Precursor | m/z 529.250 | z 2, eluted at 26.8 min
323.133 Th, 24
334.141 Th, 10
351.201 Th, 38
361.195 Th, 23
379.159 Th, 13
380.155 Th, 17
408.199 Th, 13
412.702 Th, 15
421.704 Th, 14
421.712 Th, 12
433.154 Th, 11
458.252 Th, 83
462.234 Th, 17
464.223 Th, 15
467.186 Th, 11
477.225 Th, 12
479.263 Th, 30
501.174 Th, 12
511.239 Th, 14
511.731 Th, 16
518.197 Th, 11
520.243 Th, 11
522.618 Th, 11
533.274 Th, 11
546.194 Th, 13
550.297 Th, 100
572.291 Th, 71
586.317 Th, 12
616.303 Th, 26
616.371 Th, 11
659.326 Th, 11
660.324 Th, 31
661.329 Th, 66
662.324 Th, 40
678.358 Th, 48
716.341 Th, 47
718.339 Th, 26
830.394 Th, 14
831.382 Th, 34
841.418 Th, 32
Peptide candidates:
* ESYQAQFGK 0.99
Formula: C47H68N12O16
Backbone bonds with an ion: 5 of 8
Interpreted peaks:
y3: 351.201
y4: 479.263
y5: 550.297
y6: 678.358
y7: 841.418
y4-NH3: 462.234
y5-NH3: 533.274
y6-NH3: 661.329
y7-NH3^2: 412.702
p-H2O^2: 520.243
SYQ internal: 379.159
Likely also present: EPNGSNPWR, charge 2, m/z 528.75; its peaks: y2 361.195, y3 458.252, y4 572.291, y5 659.326, y6 716.341

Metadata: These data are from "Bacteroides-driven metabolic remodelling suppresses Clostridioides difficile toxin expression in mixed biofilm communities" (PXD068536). Species: Phocaeicola dorei CL02T00C15. The study asks how Bacteroides species change Clostridioides difficile toxin expression in mixed biofilms. Proteomics compares Phocaeicola (Bacteroides) dorei biofilms grown alone with biofilms co-cultured with C. difficile, three biological replicates each. Recorded for this sample: strain: CL02T00C15; medium: SAB+ broth. Protein digestion was performed with trypsin. Instrument of acquisition: timsTOF Pro.